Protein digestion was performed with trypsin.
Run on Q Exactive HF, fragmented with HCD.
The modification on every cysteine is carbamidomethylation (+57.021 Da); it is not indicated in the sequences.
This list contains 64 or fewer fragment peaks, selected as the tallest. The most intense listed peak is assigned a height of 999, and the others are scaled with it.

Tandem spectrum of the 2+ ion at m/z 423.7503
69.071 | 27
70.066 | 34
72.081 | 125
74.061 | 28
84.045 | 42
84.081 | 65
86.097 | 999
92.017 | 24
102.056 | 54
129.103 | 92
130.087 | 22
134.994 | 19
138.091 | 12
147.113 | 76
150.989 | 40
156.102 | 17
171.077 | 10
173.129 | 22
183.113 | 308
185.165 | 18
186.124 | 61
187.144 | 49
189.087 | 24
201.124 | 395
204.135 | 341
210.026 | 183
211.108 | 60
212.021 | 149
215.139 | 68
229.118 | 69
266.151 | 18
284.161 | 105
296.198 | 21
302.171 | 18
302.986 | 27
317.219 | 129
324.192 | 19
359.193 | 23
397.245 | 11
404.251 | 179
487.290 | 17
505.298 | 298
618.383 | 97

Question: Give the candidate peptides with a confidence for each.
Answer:
* EVITSLGK [0.99]

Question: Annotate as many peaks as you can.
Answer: immonium V 72.081, immonium T 74.061, immonium E-H2O 84.045, immonium K-NH3 84.081, immonium L/I 86.097, a1 102.056, y1-H2O 129.103, y1-NH3 130.087, y1 147.113, internal-TS-H2O 171.077, y2-H2O 186.124, internal-IT-CO 187.144, internal-TS 189.087, a2 201.124, y2 204.135, b2-H2O 211.108, internal-IT 215.139, b2 229.118, internal-ITS-H2O 284.161, internal-ITS 302.171, y3 317.219, b3-H2O 324.192, internal-TSLG 359.193, y4 404.251, y5-H2O 487.290, y5 505.298, y6 618.383

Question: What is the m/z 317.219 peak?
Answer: The ion y3 gives the peak at m/z 317.219; it corresponds to the last 3 residues (LGK), charge 1+.